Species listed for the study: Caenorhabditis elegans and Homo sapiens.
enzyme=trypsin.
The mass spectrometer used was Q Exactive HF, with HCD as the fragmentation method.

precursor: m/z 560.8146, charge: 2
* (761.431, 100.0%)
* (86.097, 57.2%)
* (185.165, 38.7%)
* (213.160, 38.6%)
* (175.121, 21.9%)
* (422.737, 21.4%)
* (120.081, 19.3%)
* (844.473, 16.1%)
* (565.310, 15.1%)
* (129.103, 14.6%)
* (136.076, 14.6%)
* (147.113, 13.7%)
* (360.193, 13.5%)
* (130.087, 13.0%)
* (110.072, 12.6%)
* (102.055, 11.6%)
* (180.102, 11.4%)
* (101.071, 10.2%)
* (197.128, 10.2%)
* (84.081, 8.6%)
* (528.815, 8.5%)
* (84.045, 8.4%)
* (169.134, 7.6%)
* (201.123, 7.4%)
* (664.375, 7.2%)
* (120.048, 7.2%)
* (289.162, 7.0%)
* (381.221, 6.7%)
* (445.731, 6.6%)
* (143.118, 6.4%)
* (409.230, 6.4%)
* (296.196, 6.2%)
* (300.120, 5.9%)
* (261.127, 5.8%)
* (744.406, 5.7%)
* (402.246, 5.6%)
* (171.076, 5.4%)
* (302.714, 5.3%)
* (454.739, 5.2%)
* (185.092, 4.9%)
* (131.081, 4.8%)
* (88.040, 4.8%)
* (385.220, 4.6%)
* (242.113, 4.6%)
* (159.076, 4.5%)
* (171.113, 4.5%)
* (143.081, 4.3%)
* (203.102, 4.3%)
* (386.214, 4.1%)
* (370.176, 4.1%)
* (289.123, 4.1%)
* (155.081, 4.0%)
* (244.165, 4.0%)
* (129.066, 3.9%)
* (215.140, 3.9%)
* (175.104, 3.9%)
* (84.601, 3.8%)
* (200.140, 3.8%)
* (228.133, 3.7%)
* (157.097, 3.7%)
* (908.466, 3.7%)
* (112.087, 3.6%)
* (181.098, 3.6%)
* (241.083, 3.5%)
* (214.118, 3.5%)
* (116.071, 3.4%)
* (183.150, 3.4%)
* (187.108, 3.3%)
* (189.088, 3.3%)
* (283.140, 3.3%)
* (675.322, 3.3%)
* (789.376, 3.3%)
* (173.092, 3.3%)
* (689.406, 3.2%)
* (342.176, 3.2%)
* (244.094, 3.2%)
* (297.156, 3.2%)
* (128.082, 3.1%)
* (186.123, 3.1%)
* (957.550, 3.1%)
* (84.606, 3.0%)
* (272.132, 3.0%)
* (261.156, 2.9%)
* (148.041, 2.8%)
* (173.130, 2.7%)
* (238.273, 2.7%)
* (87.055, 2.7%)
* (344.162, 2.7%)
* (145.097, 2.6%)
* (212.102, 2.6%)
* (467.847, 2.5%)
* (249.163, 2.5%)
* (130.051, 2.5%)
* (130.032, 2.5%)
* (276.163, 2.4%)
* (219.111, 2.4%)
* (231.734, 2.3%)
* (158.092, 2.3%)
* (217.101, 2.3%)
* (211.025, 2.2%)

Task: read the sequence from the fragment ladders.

At charge 2+, a precursor m/z of 560.8146 gives a neutral mass of 1119.615 Da.

y series, C-terminal residue first, counted from water plus a proton (19.018):
y1 175.121: +156.103 = R
y2 289.162: +114.041 = N
y3 402.246: +113.084 = L/I
y4 565.310: +163.064 = Y
y5 664.375: +99.065 = V
y6 761.431: +97.056 = P
y7 908.466: +147.035 = M(+15.99)
Mass difference, last y ion to MH+: 212.16 = a gap consistent with L/I + V

b series, read from the N-terminus, beginning at a proton (1.007):
b2 213.160: +212.153 = a gap consistent with L/I + V
b3 360.193: +147.033 = M(+15.99)

The steps fix [gap 212.153]M(+15.99)PVYLNR, where a mass stands for residues that they leave open. Any L could be I.

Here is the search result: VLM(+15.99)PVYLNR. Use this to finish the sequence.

Gap 212.153 -> VL (212.152)
Calculated mass 1119.611 Da; observed 1119.615 Da.

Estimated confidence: secure, 99%
Fragment assignments: 761.43 [y(6)], 86.10 [Imm-L/I], 185.17 [a(2)], 213.16 [b(2)], 175.12 [y(1)], 422.74 [y(7)-CH4SO^2+], 844.47 [y(7)-CH4SO], 565.31 [y(4)], 136.08 [Imm-Y], 360.19 [b(3)], 197.13 [internal-PV], 528.82 [parent-CH4SO^2+], 169.13 [internal-PV-CO], 664.38 [y(5)], 289.16 [y(2)], 381.22 [y(6)^2+], 296.20 [b(3)-CH4SO], 261.13 [internal-LM(+15.99)], 744.41 [y(6)-NH3], 402.25 [y(3)], 454.74 [y(7)^2+], 385.22 [y(3)-NH3], 200.14 [internal-LN-CO], 228.13 [internal-LN], 908.47 [y(7)], 112.09 [Imm-R-NH3], 957.55 [y(8)-CH4SO], 272.13 [y(2)-NH3], 87.06 [Imm-N], 344.16 [internal-M(+15.99)PV], 158.09 [y(1)-NH3]